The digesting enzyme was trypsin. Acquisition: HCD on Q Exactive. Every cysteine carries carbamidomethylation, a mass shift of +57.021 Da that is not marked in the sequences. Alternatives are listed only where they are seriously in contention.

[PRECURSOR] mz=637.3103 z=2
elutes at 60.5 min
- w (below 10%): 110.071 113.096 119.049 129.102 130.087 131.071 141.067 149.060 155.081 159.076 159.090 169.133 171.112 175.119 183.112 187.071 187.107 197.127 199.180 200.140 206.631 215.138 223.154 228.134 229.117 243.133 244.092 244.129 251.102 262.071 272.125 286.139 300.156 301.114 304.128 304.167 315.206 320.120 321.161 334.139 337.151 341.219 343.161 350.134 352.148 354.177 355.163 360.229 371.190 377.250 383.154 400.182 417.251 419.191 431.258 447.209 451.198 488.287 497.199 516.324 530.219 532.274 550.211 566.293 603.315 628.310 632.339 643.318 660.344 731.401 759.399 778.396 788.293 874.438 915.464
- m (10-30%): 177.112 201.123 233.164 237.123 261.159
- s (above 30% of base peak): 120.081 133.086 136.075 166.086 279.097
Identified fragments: 120.081 -> imm(F) | 166.086 -> y_1 | 136.075 -> imm(Y) | 279.097 -> int YD | 261.159 -> b_2 | 233.164 -> a_2 | 237.123 -> y_2 | 159.076 -> int DA-CO | 272.125 -> int DGV | 228.134 -> int VQ | 350.134 -> int YDA | 400.182 -> int VQDG | 187.071 -> int DA | 352.148 -> y_3 | 251.102 -> int YD-CO | 759.399 -> b_7 | 343.161 -> int VQD | 643.318 -> b_6-NH3 | 360.229 -> b_3 | 244.092 -> int QD | 334.139 -> y_3-H2O | 603.315 -> b_5 | 301.114 -> int QDG | 341.219 -> int LVQ | 632.339 -> a_6 | 200.140 -> int VQ-CO | 488.287 -> b_4 | 628.310 -> p-H2O++ | 660.344 -> b_6 | 497.199 -> y_4-H2O
Best hit: FLVQDGVYDAF
How sure: 99%
Also possible: -
PTMs: none; Calculated monoisotopic mass: 1272.6027 Da; Intensity explained: 63%; Bonds covered: 9 of 10; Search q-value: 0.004; Neutral mass: 1272.606 Da; Peptide ends: one end was not made by the enzyme; Order not shown by the fragments: F1-L2